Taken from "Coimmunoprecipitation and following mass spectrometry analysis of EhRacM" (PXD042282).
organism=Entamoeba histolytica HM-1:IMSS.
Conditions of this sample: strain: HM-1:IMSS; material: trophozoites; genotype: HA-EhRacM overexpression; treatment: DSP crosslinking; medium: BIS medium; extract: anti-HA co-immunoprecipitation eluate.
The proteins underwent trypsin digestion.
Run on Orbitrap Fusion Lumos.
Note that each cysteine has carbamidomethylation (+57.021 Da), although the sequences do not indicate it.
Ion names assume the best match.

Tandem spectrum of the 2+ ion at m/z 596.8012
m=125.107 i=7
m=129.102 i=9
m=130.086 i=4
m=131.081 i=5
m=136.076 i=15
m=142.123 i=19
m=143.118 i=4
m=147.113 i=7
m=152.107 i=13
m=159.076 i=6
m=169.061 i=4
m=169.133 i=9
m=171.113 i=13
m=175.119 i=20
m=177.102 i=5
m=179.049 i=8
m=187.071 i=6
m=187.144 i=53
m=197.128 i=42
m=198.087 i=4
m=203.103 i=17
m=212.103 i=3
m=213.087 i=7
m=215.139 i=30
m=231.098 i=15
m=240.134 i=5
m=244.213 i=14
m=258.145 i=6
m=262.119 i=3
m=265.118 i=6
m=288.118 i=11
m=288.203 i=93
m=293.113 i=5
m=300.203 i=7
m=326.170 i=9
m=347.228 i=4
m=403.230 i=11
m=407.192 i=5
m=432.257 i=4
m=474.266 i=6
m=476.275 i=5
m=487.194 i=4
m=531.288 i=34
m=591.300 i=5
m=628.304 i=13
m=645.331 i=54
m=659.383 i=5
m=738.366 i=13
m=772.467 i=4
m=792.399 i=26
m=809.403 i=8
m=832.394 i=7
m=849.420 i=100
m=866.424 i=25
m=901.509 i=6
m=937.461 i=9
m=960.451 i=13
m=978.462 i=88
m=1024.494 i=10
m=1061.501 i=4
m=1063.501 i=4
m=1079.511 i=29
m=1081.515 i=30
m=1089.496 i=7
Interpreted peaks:
m/z 159.076: internal-EG-CO
m/z 169.061: internal-EG-H2O
m/z 175.119: y1
m/z 187.071: internal-EG
m/z 187.144: a2
m/z 197.128: b2-H2O
m/z 203.103: internal-TE-CO
m/z 213.087: internal-TE-H2O
m/z 215.139: b2
m/z 231.098: internal-TE
m/z 262.119: internal-FN
m/z 288.118: internal-TEG
m/z 288.203: y2
m/z 326.170: b3-H2O
m/z 403.230: y3
m/z 474.266: y4
m/z 531.288: y5
m/z 628.304: y6-NH3
m/z 645.331: y6
m/z 792.399: y7
m/z 832.394: y8-NH3
m/z 849.420: y8
m/z 960.451: y9-H2O
m/z 978.462: y9
m/z 1061.501: y10-H2O
m/z 1079.511: y10
ID: LTEGFNGADLR
Posterior probability: 0.99
PTMs: none
Formula: C51H81N15O18
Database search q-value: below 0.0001
Observed mass: 1191.588 Da
Order taken from the database: none
Apparently also in the isolation window: VPGAQFESDIK [z=2] - y1 147.113, y5 591.300, y6 738.366, y7 866.424, y8 937.461